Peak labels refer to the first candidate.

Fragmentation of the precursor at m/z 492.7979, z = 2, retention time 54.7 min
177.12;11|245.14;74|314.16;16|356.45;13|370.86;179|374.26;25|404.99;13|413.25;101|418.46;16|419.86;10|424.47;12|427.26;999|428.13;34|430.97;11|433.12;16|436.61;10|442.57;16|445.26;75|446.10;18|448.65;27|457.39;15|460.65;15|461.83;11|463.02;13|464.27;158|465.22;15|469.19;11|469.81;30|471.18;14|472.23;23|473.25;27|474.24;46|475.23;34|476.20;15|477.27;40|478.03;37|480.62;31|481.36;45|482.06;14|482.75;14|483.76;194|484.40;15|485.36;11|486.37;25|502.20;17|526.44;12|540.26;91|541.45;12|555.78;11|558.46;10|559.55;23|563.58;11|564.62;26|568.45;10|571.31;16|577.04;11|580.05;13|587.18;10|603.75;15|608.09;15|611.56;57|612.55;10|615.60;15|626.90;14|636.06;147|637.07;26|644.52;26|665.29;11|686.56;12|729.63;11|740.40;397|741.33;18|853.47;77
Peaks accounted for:
| m/z | ion |
|---|---|
| 245.14 | y_2 |
| 370.86 | b_8(2+) |
| 374.26 | y_3 |
| 427.26 | b_5 |
| 428.13 | b_5+i |
| 445.26 | y_4 |
| 446.10 | y_4+i |
| 483.76 | precursor-H2O(2+) |
| 540.26 | b_6 |
| 541.45 | b_6+i |
| 740.40 | b_8 |
| 741.33 | b_8+i |
| 853.47 | b_9 |
Top hit: RAAAGIAELL [almost certain, 99%]
Elemental formula: C43H77N13O13 | Calculated monoisotopic mass: 983.5764 Da | Precursor mass error: +4.9 ppm | Bond coverage: 5 of 9 | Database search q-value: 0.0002 | Neutral mass: 983.581 Da | Stretches of unproven order: R1-G5

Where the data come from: The material is from Acidithiobacillus caldus. Conditions of this sample: strain: DSM 8584; genome: GCF_000175575.2; setting: axenic continuous culture, 38 °C; medium: Mackintosh basal salt medium with 5 mM potassium tetrathionate, pH 2.0. Protein digestion was performed with trypsin. Precursors were fragmented using CID; instrument: LTQ Orbitrap Elite. Expect fragment mass errors of up to 0.5 m/z.